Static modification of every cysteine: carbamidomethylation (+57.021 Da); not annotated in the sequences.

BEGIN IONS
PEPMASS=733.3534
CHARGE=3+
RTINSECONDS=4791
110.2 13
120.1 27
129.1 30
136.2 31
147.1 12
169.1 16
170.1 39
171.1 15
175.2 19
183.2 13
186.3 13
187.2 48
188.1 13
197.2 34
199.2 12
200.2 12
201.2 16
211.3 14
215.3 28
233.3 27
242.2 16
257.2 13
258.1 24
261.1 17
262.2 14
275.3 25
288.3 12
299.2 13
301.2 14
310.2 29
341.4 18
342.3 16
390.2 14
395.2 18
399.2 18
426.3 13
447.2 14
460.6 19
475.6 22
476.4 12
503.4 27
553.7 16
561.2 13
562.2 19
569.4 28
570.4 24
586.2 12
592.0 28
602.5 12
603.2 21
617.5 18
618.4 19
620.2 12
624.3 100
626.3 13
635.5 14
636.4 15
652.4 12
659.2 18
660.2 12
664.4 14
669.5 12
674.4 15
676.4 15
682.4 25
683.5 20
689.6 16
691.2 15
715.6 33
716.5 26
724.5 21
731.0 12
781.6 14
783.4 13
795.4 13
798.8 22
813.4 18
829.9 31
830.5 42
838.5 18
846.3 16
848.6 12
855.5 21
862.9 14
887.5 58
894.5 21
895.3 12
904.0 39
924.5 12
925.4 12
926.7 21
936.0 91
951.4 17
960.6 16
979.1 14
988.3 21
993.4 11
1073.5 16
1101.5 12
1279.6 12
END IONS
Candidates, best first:
1. LTLPPGATVEHMLM[+15.9949]EGDDQK (confidence 0.99)
Molecular formula: C93H152N24O33S2
Theoretical neutral mass: 2197.0395 Da
Mass error: -0.5 ppm
Intensity explained: 27%
Observed mass: 2197.038 Da
What each peak is:
| m/z | ion |
|---|---|
| 110.2 | immonium H |
| 129.1 | y1-H2O+ |
| 147.1 | y1+ |
| 187.2 | a2+ |
| 197.2 | b2-H2O+ |
| 257.2 | y2-H2O+ |
| 275.3 | y2+ |
| 310.2 | b3-H2O+ |
| 390.2 | y3+ |
| 476.4 | y8++ |
| 562.2 | y5+ |
| 624.3 | b12++ |
| 691.2 | y6+ |
| 724.5 | y12++ |
| 887.5 | y16++ |
| 936.0 | y17++ |
| 951.4 | y8+ |

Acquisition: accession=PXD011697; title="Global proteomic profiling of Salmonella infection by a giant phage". Recorded for this sample: organism: Salmonella enterica serovar Typhimurium; material: cells; medium: M9CA medium with glucose. The proteins were cleaved with trypsin. Data were collected on Orbitrap Fusion Lumos. Low-resolution MS/MS; allow 0.5 m/z on fragment masses.